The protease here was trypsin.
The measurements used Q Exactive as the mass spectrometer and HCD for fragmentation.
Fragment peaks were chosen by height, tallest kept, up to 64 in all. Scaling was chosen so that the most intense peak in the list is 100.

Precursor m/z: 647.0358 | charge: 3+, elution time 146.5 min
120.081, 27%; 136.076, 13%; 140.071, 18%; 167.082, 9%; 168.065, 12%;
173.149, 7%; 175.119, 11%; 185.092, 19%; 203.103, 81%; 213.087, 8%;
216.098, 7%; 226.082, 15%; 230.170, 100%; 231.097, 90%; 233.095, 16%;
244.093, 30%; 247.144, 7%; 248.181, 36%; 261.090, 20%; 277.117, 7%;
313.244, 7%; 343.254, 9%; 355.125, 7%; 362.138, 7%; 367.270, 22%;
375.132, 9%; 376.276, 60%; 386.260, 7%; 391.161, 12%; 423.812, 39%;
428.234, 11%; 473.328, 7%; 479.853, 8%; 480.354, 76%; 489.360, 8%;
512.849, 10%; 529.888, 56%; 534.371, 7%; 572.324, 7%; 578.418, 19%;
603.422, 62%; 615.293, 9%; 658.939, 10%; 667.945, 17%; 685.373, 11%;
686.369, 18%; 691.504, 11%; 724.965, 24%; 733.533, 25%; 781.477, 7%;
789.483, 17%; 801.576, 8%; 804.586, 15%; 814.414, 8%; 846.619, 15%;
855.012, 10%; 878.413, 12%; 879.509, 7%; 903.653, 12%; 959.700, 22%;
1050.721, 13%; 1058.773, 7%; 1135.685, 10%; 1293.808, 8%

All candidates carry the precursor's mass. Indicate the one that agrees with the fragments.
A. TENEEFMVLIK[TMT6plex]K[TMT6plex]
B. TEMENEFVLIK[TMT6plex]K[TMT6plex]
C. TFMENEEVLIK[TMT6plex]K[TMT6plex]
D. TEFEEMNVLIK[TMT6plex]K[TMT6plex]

Select B (TEMENEFVLIK[TMT6plex]K[TMT6plex]).

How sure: 0.99
Assignments: 120.081 Imm-F, 203.103 a2, 213.087 b2-H2O, 216.098 int. EN-CO, 226.082 int. EN-H2O, 230.170 intact tag, 231.097 b2, 233.095 int. EM-CO, 244.093 int. EN, 247.144 int. FV, 261.090 int. EM, 277.117 int. EF, 362.138 b3, 367.270 y2 2+, 375.132 int. MEN, 376.276 y1, 391.161 int. NEF, 423.812 y3 2+, 480.354 y4 2+, 529.888 y5 2+, 603.422 y6 2+, 658.939 y7-H2O 2+, 667.945 y7 2+, 724.965 y8 2+, 733.533 y2, 789.483 y9 2+, 846.619 y3, 855.012 y10 2+, 959.700 y4, 1058.773 y5